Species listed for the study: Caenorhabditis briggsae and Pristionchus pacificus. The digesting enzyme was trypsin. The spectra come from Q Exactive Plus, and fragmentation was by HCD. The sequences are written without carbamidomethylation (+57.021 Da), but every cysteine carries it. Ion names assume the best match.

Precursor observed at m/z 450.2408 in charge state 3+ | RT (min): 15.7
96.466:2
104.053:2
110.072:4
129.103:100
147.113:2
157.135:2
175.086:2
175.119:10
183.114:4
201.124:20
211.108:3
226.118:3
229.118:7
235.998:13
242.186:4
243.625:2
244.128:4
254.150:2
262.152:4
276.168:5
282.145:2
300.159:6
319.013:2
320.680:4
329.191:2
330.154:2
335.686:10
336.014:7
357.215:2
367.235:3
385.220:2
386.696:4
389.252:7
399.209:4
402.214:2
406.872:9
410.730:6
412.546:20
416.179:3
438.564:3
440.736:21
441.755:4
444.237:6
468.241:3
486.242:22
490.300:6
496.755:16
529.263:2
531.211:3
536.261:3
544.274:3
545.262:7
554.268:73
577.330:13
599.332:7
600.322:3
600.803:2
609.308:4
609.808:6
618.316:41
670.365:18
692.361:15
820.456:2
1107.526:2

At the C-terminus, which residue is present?
It is arginine (R).

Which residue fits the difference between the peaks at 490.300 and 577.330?
A difference of 87.030 is observed; it matches serine (S), residue mass 87.032.

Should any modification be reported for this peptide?
No modifications to list.

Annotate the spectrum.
{"y1 +R": 175.119, "y2 +T": 276.168, "y3 +I": 389.252, "y4 +T": 490.300, "y5 +S": 577.330, "y6 +D": 692.361, "y7 +K": 820.456, "y7^2+": 410.730, "y8^2+ +D": 468.241, "y9^2+ +G": 496.755, "y10 +D": 1107.526, "y10^2+": 554.268, "y11^2+ +K": 618.316, "y11^3+": 412.546, "b2 +IK": 242.186, "b3 +D": 357.215, "b5 +GD": 529.263, "b7^2+ +KD": 386.696, "y7-NH3^2+": 402.214, "y10-H2O^2+": 545.262, "y11-H2O^2+": 609.308, "y11-NH3^2+": 609.808, "precursor-H2O^3+": 444.237, "int KD": 244.128, "int KDGD": 416.179}

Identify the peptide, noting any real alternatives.
IKDGDKDSTITR (0.99)